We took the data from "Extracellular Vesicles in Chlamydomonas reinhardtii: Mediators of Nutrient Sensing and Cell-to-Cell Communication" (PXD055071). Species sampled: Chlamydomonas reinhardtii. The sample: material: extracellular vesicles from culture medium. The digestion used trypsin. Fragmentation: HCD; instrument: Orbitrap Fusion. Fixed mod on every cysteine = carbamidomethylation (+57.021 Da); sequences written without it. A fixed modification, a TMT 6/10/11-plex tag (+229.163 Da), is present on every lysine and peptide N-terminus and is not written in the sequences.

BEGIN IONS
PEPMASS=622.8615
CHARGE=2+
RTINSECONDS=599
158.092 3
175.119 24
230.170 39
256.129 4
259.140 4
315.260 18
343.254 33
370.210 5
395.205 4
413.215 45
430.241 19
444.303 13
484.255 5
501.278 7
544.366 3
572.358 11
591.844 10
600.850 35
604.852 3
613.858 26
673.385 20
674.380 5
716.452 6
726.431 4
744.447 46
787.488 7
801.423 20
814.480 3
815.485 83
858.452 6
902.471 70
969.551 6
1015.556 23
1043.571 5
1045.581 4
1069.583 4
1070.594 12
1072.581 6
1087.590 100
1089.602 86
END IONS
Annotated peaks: y1+ (175.119), y4+ (430.241), y5+ (501.278), y8+ (801.423), y9+ (902.471), b1+ (343.254), b2+ (444.303), b3+ (572.358), b5+ (744.447), b6+ (815.485), b8+ (969.551), b9+ (1070.594), y1-NH3+ (158.092), y2-NH3+ (259.140), y4-NH3+ (413.215), y5-NH3+ (484.255), b5-H2O+ (726.431), a1+ (315.260), a3+ (544.366), a5+ (716.452), a6+ (787.488), prec-H2O++ (613.858), PGT internal (256.129), whole tag (230.170)
Top candidate: LTQTAAPGTR (confident)
Modifications: only the fixed ones; Calculated mass: 1243.7087 Da; Precursor error: -0.2 ppm; Intensity explained: 61%; Cleavages seen: 7 of 9; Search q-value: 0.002; Protein: G8 domain-containing protein (CHLRE_06g279700v5, A0A2K3DPJ3); Precursor neutral mass: 1243.708 Da; Order taken from the database: T4-A5, P7-G8